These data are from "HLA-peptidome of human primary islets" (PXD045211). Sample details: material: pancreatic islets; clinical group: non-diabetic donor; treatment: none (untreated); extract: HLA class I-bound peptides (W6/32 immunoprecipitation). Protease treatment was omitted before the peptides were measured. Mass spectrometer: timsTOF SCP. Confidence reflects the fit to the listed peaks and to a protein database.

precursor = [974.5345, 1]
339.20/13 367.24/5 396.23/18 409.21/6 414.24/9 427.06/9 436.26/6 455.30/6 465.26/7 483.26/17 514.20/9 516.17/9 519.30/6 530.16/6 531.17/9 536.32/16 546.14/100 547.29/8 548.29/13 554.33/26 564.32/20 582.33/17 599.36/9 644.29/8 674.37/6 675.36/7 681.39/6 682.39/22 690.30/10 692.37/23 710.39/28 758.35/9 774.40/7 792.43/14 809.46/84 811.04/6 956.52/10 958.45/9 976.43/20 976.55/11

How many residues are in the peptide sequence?
The peptide is 9 residues long.

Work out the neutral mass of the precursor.
973.527 Da = 1 × (m/z − 1.00728).

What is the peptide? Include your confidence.
* GPLQSVQVF: high

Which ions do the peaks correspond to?
b4: 396.23
b5: 483.26
b6: 582.33
b7: 710.39
b8: 809.46
b6-H2O: 564.32
b7-H2O: 692.37
b8-NH3: 792.43
a6: 554.33
a7: 682.39
parent-H2O: 956.52
internal-PLQ: 339.20
internal-SVQV: 414.24

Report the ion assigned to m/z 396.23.
Ion b4 is the peak at m/z 396.23: the first 4 residues (GPLQ), charge 1+.